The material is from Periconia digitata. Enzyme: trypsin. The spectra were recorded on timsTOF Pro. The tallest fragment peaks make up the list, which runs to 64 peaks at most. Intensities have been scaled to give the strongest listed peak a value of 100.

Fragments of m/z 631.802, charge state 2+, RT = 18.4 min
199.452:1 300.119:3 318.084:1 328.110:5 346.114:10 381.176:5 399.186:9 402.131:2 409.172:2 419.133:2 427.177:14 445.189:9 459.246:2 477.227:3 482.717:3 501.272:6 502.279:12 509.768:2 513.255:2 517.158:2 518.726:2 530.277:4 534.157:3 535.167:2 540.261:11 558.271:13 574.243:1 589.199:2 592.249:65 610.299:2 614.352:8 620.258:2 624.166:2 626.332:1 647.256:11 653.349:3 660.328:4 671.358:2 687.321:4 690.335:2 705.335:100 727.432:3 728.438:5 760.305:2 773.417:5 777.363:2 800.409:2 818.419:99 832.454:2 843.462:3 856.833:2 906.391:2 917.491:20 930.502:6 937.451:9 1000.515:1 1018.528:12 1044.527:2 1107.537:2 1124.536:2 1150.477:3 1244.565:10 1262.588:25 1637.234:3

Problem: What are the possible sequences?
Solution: EDTVILN[Deamidated]GEGSK, 0.99

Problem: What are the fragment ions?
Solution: b3-18 (328.110), b4-18 (427.177), b4 (445.189), y9(2+) (459.246), y5 (477.227), y10(2+) (509.768), a5 (530.277), b5-18 (540.261), b5 (558.271), y6-18 (574.243), y6 (592.249), b6-18 (653.349), b6 (671.358), y7-18 (687.321), y7 (705.335), y8-18 (800.409), y8 (818.419), y9 (917.491), y10-18 (1000.515), y10 (1018.528)

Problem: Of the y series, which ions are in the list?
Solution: y5, y6, y7, y8, y9 and y10.